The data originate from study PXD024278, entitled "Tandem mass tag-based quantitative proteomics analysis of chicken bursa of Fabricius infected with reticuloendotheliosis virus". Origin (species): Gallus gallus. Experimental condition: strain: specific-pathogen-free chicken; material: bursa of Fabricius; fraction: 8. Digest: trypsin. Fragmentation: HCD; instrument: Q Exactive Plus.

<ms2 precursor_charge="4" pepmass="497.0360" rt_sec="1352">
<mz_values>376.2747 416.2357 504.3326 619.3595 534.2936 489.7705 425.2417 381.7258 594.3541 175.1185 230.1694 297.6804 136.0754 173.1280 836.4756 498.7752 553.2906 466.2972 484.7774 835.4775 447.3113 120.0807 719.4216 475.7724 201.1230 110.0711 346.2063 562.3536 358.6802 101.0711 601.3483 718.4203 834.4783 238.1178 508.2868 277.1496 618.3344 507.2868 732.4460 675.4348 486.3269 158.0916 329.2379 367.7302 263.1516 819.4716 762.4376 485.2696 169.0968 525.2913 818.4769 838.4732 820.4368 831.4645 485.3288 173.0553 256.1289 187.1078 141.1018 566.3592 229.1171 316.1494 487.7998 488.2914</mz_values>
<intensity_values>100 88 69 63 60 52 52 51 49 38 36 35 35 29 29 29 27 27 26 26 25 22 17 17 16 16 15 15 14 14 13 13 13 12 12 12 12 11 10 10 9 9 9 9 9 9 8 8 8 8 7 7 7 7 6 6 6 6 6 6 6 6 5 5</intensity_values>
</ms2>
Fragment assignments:
376.2747: y1
416.2357: b6-H2O(2+)
504.3326: y3
619.3595: y4
534.2936: b8(2+)
489.7705: b7-H2O(2+)
425.2417: b6(2+)
381.7258: b5(2+)
594.3541: b3
230.1694: tag ion
297.6804: b3(2+)
173.1280: SL-CO internal
498.7752: b7(2+)
466.2972: b2
447.3113: y2
120.0807: F immonium
201.1230: SL internal
110.0711: H immonium
346.2063: b4(2+)
101.0711: Q immonium
601.3483: y4-H2O
238.1178: PAS-H2O internal
618.3344: b10-H2O(2+)
732.4460: y5
329.2379: b1
819.4716: y6
762.4376: b5
169.0968: PA internal
525.2913: b8-H2O(2+)
820.4368: y14-NH3(2+)
831.4645: b6-H2O
173.0553: N(+0.98)G internal
256.1289: PAS internal
187.1078: VS internal
141.1018: PA-CO internal
566.3592: a3
229.1171: LN(+0.98) internal
316.1494: SLN(+0.98) internal
Peptide call: (+229.16)-VHQPASFAVSLN(+0.98)GAK(+229.16)
ID confidence: very strong, 99%
Chemical formula: C84[13C]8H147N21[15N]2O25
Measured neutral mass: 1984.115 Da